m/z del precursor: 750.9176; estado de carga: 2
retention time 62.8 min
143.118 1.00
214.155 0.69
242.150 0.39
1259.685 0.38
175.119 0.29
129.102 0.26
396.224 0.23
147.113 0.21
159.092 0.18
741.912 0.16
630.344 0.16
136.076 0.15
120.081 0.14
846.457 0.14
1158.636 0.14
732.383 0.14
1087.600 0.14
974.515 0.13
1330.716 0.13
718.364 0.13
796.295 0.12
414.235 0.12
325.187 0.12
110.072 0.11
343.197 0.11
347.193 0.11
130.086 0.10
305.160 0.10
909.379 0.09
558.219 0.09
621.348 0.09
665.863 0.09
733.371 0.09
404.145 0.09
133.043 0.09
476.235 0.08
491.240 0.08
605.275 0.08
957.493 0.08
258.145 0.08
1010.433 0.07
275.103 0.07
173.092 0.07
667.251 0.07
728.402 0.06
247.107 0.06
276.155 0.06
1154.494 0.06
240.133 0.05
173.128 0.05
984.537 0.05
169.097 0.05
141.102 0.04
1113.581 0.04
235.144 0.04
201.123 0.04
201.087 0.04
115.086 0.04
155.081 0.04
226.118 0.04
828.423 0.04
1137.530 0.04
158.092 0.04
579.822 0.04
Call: [+57.0215]-LATALQKLEEAEK (fair, 80%) or something else (speculative, 20%)
Fragment annotation: 147.113 -> y1; 276.155 -> y2; 347.193 -> y3; 476.235 -> y4; 605.275 -> y5; 718.364 -> y6; 846.457 -> y7; 974.515 -> y8; 1087.600 -> y9; 1158.636 -> y10; 579.822 -> y10++; 1259.685 -> y11; 630.344 -> y11++; 1330.716 -> y12; 665.863 -> y12++; 242.150 -> b2; 343.197 -> b3; 414.235 -> b4; 129.102 -> y1-H2O; 130.086 -> y1-NH3; 258.145 -> y2-H2O; 957.493 -> y8-NH3; 325.187 -> b3-H2O; 396.224 -> b4-H2O; 143.118 -> a1; 214.155 -> a2; 741.912 -> precursor-H2O++; 155.081 -> internal AT-H2O; 173.092 -> internal AT; 201.087 -> internal EA

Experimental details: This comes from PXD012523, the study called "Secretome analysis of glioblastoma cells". The sample was taken from Homo sapiens. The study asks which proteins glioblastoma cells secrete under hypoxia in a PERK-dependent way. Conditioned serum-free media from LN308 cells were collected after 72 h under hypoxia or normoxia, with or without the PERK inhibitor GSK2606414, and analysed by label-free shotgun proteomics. Conditions of this sample: strain: LN308 glioblastoma cell line; material: conditioned medium (secretome); medium: serum-free DMEM; extract: ethanol-precipitated proteins, tryptic digest. Protease for the digest: trypsin. Fragment spectra were generated by HCD and measured on Q Exactive.